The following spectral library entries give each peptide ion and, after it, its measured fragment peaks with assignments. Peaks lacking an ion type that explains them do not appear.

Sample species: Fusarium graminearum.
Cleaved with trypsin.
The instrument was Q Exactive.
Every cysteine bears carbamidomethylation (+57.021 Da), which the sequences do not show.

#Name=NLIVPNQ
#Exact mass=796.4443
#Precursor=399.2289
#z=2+
Mass,Relative intensity,annotation
70.066,0.83,P immonium
72.082,0.16,V immonium
84.045,0.36,Q-NH3 immonium
86.097,1.00,L/I immonium
87.056,0.16,a1+
101.072,0.21,Q immonium
129.066,0.02,y1-H2O+
130.050,0.35,y1-NH3+
147.077,0.42,y1+
169.134,0.01,int VP-CO
184.109,0.04,int PN-CO
185.165,0.03,int IV-CO
197.129,0.02,int VP
199.181,0.02,int LI-CO
200.140,0.77,a2+
211.107,0.01,b2-NH3+
212.103,0.40,int PN
213.160,0.02,int IV
227.175,0.03,int LI
228.135,0.58,b2+
243.109,0.01,y2-H2O+
244.093,0.07,y2-NH3+
261.120,0.11,y2+
311.171,0.05,int VPN
313.224,0.07,a3+
323.209,0.03,b3-H2O+
324.193,0.03,b3-NH3+
326.246,0.01,int LIV
340.164,0.02,y3-H2O+
341.148,0.25,y3-NH3+
341.219,0.62,b3+
358.173,0.36,y3+
422.274,0.01,b4-H2O+
423.258,0.01,b4-NH3+
440.219,0.03,y4-NH3+
440.288,0.11,b4+
457.237,0.02,y4+
END
Probability: 99%

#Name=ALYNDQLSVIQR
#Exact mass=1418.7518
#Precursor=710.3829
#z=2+
Mass,Relative intensity,annotation
101.072,0.05,Q immonium
112.087,0.02,R-NH3 immonium
136.076,1.00,Y immonium
157.108,0.02,y1-H2O+
157.134,0.39,a2+
158.092,0.02,y1-NH3+
173.129,0.02,int LS-CO
175.120,0.22,y1+
185.129,0.26,b2+
185.165,0.04,int VI-CO
201.124,0.03,int LS
213.160,0.02,int VI
230.079,0.02,int ND
242.151,0.03,int QL
244.093,0.03,int DQ
249.161,0.05,int LY-CO
250.119,0.04,int YN-CO
277.156,0.02,int LY
278.114,0.12,int YN
286.151,0.04,y2-NH3+
303.178,0.19,y2+
348.192,0.04,b3+
358.135,0.06,int NDQ
393.142,0.12,int YND
399.236,0.03,y3-NH3+
416.263,0.22,y3+
515.332,0.14,y4+
521.202,0.04,int YNDQ
560.236,0.02,b5-NH3+
577.258,0.06,b5+
602.364,0.65,y5+
688.291,0.03,b6-NH3+
705.324,0.02,b6+
715.448,0.40,y6+
825.492,0.02,y7-H2O+
826.482,0.12,y7-NH3+
843.507,0.31,y7+
940.527,0.02,y8-H2O+
958.533,0.33,y8+
1054.570,0.02,y9-H2O+
1055.554,0.09,y9-NH3+
1072.578,0.48,y9+
1218.622,0.08,y10-NH3+
1235.646,0.23,y10+
END
Probability: 99%